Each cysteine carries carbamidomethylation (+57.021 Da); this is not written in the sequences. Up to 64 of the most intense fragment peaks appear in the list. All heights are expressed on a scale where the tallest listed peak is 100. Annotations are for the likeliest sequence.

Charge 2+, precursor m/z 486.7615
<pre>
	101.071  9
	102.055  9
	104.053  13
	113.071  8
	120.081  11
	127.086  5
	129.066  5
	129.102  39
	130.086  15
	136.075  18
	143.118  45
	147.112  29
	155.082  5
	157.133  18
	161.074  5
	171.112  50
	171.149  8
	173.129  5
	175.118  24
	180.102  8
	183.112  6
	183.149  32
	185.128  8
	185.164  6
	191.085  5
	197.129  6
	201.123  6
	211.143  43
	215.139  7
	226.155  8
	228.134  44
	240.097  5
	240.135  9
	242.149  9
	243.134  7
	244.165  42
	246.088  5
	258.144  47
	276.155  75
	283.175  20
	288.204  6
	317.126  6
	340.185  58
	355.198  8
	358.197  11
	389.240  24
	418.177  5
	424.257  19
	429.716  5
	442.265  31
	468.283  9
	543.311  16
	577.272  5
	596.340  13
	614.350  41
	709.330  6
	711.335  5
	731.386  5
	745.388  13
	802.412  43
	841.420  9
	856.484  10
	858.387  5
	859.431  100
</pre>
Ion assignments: M immonium 104.053, y_1-H2O 129.102, y_1-NH3 130.086, a_2 143.118, y_1 147.112, b_2 171.112, y_2-H2O 226.155, b_3 228.134, y_2 244.165, internal GGM 246.088, internal GGMA 317.126, y_4-H2O 424.257, y_4 442.265, y_5 543.311, y_6-H2O 596.340, y_6 614.350, y_7 745.388, y_8 802.412, y_9-H2O 841.420, y_9 859.431
Top hit: LGGMATPTPK - very high
Error: -2.6 ppm
Observed mass: 971.508 Da
Order taken from the database: P7-T8

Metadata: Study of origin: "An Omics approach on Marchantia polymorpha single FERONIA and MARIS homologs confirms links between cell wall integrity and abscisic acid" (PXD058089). Source species: Marchantia polymorpha. The digesting enzyme was trypsin. The instrument was Q Exactive Plus, and the fragmentation method was HCD.